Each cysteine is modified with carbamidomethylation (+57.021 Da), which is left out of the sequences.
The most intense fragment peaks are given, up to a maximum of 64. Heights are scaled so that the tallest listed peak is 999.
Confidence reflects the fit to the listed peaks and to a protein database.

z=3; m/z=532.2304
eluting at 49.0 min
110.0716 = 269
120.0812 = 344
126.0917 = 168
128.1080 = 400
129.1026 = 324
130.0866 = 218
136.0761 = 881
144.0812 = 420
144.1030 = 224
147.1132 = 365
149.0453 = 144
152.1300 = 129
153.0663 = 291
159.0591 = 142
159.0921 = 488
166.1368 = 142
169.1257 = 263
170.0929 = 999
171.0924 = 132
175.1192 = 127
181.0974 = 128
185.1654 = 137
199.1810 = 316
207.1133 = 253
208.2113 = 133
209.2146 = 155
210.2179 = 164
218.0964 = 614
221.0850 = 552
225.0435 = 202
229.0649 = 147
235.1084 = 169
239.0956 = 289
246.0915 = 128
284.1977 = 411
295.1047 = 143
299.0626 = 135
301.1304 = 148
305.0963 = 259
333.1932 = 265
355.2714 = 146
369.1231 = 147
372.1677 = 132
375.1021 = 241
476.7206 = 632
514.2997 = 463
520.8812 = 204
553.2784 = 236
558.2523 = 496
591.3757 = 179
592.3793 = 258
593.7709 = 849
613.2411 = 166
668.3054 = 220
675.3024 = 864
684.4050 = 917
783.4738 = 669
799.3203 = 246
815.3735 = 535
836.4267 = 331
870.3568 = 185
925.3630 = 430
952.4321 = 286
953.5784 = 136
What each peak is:
y1 +K	147.1132
y2 +W	333.1932
y4 +GY	553.2784
y5 +D	668.3054
y6 +F	815.3735
y7 +H	952.4321
y7 2+	476.7206
y8 2+ +Y	558.2523
y9 2+ +A	593.7709
y10 2+ +Y	675.3024
b2 +NM	246.0915
y1-H2O	129.1026
y1-NH3	130.0866
b2-NH3	229.0649
a2	218.0964
AYH internal	372.1677
imm. H	110.0716
imm. F	120.0812
imm. Y	136.0761
imm. W	159.0921
Match: NMYAYHFDGYWK (prob. 0.99)
Modifications: none
Molecular formula: C77H95N17O19S
Calculated mass: 1593.6711 Da
Precursor mass error: -1.1 ppm
Observed mass: 1593.669 Da

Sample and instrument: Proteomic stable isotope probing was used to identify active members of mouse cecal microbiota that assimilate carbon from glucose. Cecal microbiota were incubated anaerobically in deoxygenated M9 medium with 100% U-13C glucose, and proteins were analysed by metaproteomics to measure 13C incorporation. Recorded for this sample: organism: mouse cecal microbiota; treatment: 100% U-13C glucose labelling; medium: deoxygenated M9 medium with 0.3 g/L sodium thioglycolate; setting: anaerobic incubation. Proteolysis was carried out with trypsin. MS2 spectra: HCD, acquired on Orbitrap Fusion Lumos.